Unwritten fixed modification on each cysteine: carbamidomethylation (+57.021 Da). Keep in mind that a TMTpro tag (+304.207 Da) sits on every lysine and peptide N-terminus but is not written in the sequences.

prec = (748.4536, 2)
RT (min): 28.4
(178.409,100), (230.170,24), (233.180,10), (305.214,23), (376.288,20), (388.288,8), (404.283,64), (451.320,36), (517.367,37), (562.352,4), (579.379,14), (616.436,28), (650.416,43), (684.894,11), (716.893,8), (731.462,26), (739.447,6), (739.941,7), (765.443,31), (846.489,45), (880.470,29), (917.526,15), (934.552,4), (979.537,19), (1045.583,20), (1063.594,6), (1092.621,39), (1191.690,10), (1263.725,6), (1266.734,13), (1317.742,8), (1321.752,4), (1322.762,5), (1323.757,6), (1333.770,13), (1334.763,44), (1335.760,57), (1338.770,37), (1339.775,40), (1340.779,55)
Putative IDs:
#1 VLVN[+0.9840]DAQK, confident
Modified residues: deamidation on N4
Molecular formula: C54[13C]14H116N12[15N]4O20
Calculated monoisotopic mass: 1494.8903 Da
Error: +1.6 ppm
Intensity explained: 52%
Bond coverage: 7 of 7
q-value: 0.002
Taxon: Homo sapiens
Observed mass: 1494.893 Da
Residues whose order the peaks leave open: none
Matched peaks:
(178.409,100) = unknown, (230.170,24) = unknown, (233.180,10) = unknown, (305.214,23) = cleaved tag, (376.288,20) = a1+, (388.288,8) = unknown, (404.283,64) = b1+, (451.320,36) = y1+, (517.367,37) = b2+, (562.352,4) = y2-NH3+, (579.379,14) = y2+, (616.436,28) = b3+, (650.416,43) = y3+, (684.894,11) = unknown, (716.893,8) = unknown, (731.462,26) = b4+, (739.447,6) = parent-H2O++, (739.941,7) = parent-NH3++, (765.443,31) = y4+, (846.489,45) = b5+, (880.470,29) = y5+, (917.526,15) = b6+, (934.552,4) = unknown, (979.537,19) = y6+, (1045.583,20) = b7+, (1063.594,6) = unknown, (1092.621,39) = y7+, (1191.690,10) = unknown, (1263.725,6) = unknown, (1266.734,13) = unknown, (1317.742,8) = unknown, (1321.752,4) = unknown, (1322.762,5) = unknown, (1323.757,6) = unknown, (1333.770,13) = unknown, (1334.763,44) = unknown, (1335.760,57) = unknown, (1338.770,37) = unknown, (1339.775,40) = unknown, (1340.779,55) = unknown

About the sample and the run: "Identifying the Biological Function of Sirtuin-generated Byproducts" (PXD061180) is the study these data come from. The analysed material came from Homo sapiens. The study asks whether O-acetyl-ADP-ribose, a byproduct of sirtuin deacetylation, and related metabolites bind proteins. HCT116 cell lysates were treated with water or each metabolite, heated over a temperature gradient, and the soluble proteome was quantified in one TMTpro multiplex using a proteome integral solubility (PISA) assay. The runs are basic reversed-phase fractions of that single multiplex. Experimental condition: strain: HCT116; material: cell lysate; extract: soluble fraction after 48-58 °C heat gradient; multiplexed treatments: water control, O-acetyl-ADP-ribose, ADP-ribose, nicotinamide, NAD, AMP (1 mM each). Proteolytic enzyme: trypsin. How were the spectra acquired? On Orbitrap Fusion Lumos, using HCD.